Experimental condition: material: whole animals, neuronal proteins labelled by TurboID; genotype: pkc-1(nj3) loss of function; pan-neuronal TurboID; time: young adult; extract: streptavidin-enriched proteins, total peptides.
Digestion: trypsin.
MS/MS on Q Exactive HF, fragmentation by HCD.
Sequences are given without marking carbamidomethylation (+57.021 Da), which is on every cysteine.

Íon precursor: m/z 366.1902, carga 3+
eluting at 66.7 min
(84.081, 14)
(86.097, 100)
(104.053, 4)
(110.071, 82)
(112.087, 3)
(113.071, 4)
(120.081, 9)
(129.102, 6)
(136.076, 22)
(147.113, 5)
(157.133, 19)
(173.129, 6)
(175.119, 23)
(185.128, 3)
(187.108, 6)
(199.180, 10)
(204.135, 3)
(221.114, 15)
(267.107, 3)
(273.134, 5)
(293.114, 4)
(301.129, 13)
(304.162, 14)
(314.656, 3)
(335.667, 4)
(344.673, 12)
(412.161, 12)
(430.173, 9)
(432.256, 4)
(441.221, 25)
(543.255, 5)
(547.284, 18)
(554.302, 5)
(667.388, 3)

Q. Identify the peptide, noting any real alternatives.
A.
  HYELLHER - 0.99

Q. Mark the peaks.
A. 86.097 immonium L/I, 110.071 immonium H, 112.087 immonium R-NH3, 136.076 immonium Y, 175.119 y1, 221.114 y3++, 267.107 int HE, 273.134 a2, 293.114 int YE, 301.129 b2, 304.162 y2, 412.161 b3-H2O, 430.173 b3, 441.221 y3, 543.255 b4, 554.302 y4, 667.388 y5

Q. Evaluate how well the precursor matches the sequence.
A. From the calculated m/z, 366.1893, an error of +2.4 ppm follows.

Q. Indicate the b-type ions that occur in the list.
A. b2, b3 and b4.

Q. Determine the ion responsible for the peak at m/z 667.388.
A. The ion y5 gives the peak at m/z 667.388; it corresponds to the last 5 residues (LLHER), charge 1+.

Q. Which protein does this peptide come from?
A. Probable methylenetetrahydrofolate reductase (NADPH) (mthf-1, Q17693), residues 54 to 61.